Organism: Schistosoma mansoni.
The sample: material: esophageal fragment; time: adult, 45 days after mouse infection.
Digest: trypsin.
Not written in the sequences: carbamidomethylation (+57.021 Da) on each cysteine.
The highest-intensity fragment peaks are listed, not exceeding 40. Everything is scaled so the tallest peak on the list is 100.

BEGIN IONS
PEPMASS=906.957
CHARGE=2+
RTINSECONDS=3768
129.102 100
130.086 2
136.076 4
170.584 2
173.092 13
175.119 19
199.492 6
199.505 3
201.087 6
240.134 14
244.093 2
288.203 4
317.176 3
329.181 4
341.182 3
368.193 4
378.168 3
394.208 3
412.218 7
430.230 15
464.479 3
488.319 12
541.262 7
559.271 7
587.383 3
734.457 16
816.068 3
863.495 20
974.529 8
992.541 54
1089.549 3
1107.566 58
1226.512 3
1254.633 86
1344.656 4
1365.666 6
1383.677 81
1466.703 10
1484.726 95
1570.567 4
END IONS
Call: AEKTEFDEEFVSLLR (0.99)
Modified residues: none | Intensity explained: 77% | Taxon: Schistosoma mansoni | Neutral mass: 1811.899 Da
Peak assignments:
173.09  a2
175.12  y1
201.09  b2
288.20  y2
329.18  b3
378.17  internal TEF
412.22  b4-H2O
430.23  b4
488.32  y4
541.26  b5-H2O
559.27  b5
587.38  y5
734.46  y6
863.50  y7
974.53  y8-H2O
992.54  y8
1089.55  y9-H2O
1107.57  y9
1226.51  b10
1254.63  y10
1365.67  y11-H2O
1383.68  y11
1466.70  y12-H2O
1484.73  y12